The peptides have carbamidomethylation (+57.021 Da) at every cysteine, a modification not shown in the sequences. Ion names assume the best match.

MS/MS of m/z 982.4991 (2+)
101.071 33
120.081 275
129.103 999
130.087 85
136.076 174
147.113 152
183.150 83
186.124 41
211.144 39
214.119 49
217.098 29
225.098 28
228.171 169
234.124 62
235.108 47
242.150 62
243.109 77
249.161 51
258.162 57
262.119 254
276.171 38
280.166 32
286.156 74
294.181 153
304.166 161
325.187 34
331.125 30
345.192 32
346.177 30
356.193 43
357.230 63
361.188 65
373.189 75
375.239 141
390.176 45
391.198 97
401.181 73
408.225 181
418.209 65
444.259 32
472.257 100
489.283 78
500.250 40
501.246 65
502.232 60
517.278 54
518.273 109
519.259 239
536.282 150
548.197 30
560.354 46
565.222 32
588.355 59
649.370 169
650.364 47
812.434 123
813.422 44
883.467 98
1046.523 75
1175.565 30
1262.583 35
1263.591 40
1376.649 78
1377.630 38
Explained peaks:
immonium Q: 101.071
immonium F: 120.081
y1-H2O: 129.103
y1-NH3: 130.087
immonium Y: 136.076
y1: 147.113
int(NV-CO): 186.124
b2-NH3: 211.144
int(NV): 214.119
b2: 228.171
int(FN-CO): 234.124
int(YA): 235.108
int(IQ): 242.150
int(QN): 243.109
int(FN): 262.119
y2-H2O: 276.171
y2: 294.181
int(NSE): 331.125
int(IQN): 356.193
b3-H2O: 357.230
int(FNV): 361.188
b3: 375.239
int(QNF): 390.176
y3-NH3: 391.198
y3: 408.225
b4-NH3: 472.257
b4: 489.283
y4-H2O: 518.273
y4-NH3: 519.259
y4: 536.282
a5: 560.354
b5: 588.355
y5: 649.370
y6: 812.434
y7: 883.467
y8: 1046.523
y9: 1175.565
y11: 1376.649
Candidates, best first:
- VKFNVNSEYAYIQNFK [high]
Formula: C92H134N22O26; Error: -0.2 ppm; Share of listed intensity explained: 78%; Protein's organism: Neurospora crassa; Observed mass: 1962.984 Da

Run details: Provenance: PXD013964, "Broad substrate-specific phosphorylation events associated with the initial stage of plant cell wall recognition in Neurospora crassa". Species sampled: Neurospora crassa. Proteins were digested with trypsin. MS used: Q Exactive.